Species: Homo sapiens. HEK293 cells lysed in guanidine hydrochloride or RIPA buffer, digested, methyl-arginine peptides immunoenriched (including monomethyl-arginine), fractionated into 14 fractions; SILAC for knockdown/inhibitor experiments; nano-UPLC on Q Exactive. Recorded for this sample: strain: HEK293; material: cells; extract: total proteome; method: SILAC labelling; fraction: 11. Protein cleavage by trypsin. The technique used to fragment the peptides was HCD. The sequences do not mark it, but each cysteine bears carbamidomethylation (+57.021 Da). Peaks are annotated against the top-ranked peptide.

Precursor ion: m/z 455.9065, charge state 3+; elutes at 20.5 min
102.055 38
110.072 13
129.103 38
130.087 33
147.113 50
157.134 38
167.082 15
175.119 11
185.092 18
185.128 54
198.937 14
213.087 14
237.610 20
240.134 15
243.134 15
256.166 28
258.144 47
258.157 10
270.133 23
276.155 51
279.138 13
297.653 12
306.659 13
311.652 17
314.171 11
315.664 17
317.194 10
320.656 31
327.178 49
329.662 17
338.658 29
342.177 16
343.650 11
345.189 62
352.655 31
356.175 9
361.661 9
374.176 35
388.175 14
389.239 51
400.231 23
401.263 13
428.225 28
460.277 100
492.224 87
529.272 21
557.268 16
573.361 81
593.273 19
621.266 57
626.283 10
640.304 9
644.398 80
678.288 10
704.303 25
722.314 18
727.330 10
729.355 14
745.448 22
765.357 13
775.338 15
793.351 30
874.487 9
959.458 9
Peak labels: 460.277 y4; 492.224 b4; 573.361 y5; 644.398 y6; 345.189 b3; 621.266 b5; 185.128 int(AL); 389.239 y3; 276.155 y2; 147.113 y1; 327.178 b3-H2O; 258.144 y2-H2O; 129.103 y1-H2O; 102.055 immonium E; 157.134 int(AL-CO); 130.087 y1-NH3; 352.655 b6-H2O 2+; 793.351 b7; 256.166 int(ALA); 428.225 b4-CH4SO; 704.303 b6-H2O; 745.448 y7; 237.610 b4-H2O 2+; 593.273 a5; 722.314 b6; 557.268 b5-CH4SO; 243.134 int(LE); 775.338 b7-H2O; 729.355 b7-CH4SO; 388.175 b7-H2O 2+; 765.357 a7; 314.171 int(ALE); 317.194 a3; 258.157 b2; 361.661 b6 2+; 959.458 b9-H2O; 874.487 y8
Ranked matches: {"RTSM[+15.9949]ETALALEK": "firm"}
Mods: oxidation on M4; Chemical formula: C56H100N16O21S; Theoretical neutral mass: 1364.6970 Da; Mass error: +0.5 ppm; Intensity explained: 75%